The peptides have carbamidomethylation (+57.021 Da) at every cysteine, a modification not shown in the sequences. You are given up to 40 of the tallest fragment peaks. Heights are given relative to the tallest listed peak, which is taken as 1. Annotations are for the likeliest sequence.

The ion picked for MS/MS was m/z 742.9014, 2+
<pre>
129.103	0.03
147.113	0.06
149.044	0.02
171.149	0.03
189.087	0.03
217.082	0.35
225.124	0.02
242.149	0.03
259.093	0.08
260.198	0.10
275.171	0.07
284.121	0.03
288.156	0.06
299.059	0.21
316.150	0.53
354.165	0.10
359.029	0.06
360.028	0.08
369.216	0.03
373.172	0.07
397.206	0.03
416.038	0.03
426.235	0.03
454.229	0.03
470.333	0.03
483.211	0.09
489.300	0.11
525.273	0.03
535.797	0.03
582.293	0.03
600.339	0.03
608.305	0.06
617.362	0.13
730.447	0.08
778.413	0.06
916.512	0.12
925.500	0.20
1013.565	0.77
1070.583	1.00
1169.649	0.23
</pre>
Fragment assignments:
mz,ion
129.103,y1-H2O
147.113,y1
189.087,a2
217.082,b2
242.149,internal IQ
275.171,y2
284.121,internal PGE
288.156,a3
316.150,b3
397.206,b4-H2O
454.229,b5-H2O
489.300,y4
535.797,y10++
600.339,y5-NH3
608.305,b7-H2O
617.362,y5
730.447,y6
916.512,y8
1013.565,y9
1070.583,y10
1169.649,y11
Top hit: TDVVGPGEIQTIQK, 99%
PTMs: none
Molecular formula: C64H109N17O23
Calculated monoisotopic mass: 1483.7882 Da
Mass error: +0.0 ppm
Intensity explained: 75%
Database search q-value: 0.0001
Precursor neutral mass: 1483.788 Da
Order not fixed by the main ion series: T1-D2, G7-E8, T11-I12

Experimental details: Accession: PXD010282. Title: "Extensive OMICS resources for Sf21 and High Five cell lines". Species in the dataset: Spodoptera frugiperda and Trichoplusia ni. Recorded for this sample: strain: High Five; material: cells; extract: tryptic peptides, high pH reversed-phase prefractionated; method: MaxQuant Andromeda peak list, HCD FTMS. Digestion: trypsin. The software merged each recognised isotope cluster into one peak at charge 1.